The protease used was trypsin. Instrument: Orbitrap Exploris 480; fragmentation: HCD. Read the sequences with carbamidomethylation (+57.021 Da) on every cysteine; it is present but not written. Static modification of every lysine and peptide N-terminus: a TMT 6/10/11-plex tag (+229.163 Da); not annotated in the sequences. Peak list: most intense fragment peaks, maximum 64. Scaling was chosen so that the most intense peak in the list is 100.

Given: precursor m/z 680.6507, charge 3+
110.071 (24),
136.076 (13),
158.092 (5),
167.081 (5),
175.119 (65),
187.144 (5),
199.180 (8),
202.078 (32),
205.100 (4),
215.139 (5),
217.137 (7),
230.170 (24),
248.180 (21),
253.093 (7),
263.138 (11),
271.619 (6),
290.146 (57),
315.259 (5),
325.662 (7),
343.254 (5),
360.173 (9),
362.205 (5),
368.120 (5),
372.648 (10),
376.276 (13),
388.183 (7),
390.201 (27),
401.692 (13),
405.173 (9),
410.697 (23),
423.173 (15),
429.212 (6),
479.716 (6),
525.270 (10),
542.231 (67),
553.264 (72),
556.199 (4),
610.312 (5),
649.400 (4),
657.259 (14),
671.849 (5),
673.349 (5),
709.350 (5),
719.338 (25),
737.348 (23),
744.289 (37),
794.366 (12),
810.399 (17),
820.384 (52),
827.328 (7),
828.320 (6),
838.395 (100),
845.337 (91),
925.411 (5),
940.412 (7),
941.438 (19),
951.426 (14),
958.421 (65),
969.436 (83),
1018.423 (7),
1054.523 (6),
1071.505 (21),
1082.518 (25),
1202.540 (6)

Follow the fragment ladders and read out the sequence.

In neutral form, the 3+ precursor at m/z 680.6507 has a mass of 2038.930 Da.

y ions: C-terminus first, starting mass water plus a proton (19.018):
y1 175.119: +156.101 = R
y2 290.146: +115.027 = D
y3 405.173: +115.027 = D
y4 542.231: +137.058 = H
y5 657.259: +115.028 = D
y6 744.289: +87.030 = S
y7 845.337: +101.048 = T
y8 958.421: +113.084 = L/I
y9 1071.505: +113.084 = L/I
y10 1202.540: +131.035 = M
Last y ion to whole peptide (MH+): 837.40 = a stretch that the mass alone does not identify

Start at 1.007 (a proton) and follow the b series from the N-terminus:
b1 390.201: +389.194 = C(+57.02) with the terminal +229.16
b2 553.264: +163.063 = Y
b4 737.348: +184.084 = perhaps P + S (order unknown)
b5 838.395: +101.047 = T
b6 969.436: +131.041 = M
b7 1082.518: +113.082 = L/I

Reading, N- to C-terminus: CY<gap 184.084>TMLLTSDHDDR (unresolved stretches are given as masses). Read L as L or I.

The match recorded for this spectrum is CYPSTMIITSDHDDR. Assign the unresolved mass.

PS weighs 184.085, for the gap of 184.084.
Peptide mass: 2038.929 Da (calculated).

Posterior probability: 0.99
Assignments: y1 = 175.119, y2 = 290.146, y3 = 405.173, y4 = 542.231, y4++ = 271.619, y5 = 657.259, y6 = 744.289, y6++ = 372.648, y7 = 845.337, y7++ = 423.173, y8 = 958.421, y8++ = 479.716, y9 = 1071.505, y10 = 1202.540, b1 = 390.201, b2 = 553.264, b4 = 737.348, b5 = 838.395, b6 = 969.436, b7 = 1082.518, y1-NH3 = 158.092, y7-H2O = 827.328, y8-H2O = 940.412, b4-H2O = 719.338, b5-H2O = 820.384, b6-H2O = 951.426, a1 = 362.205, a2 = 525.270, a4 = 709.350, a5 = 810.399, a6 = 941.438, a7 = 1054.523, int(IT-CO) = 187.144, int(IT) = 215.139, int(DH) = 253.093, int(DHD) = 368.120, imm. H = 110.071, imm. Y = 136.076, whole tag = 230.170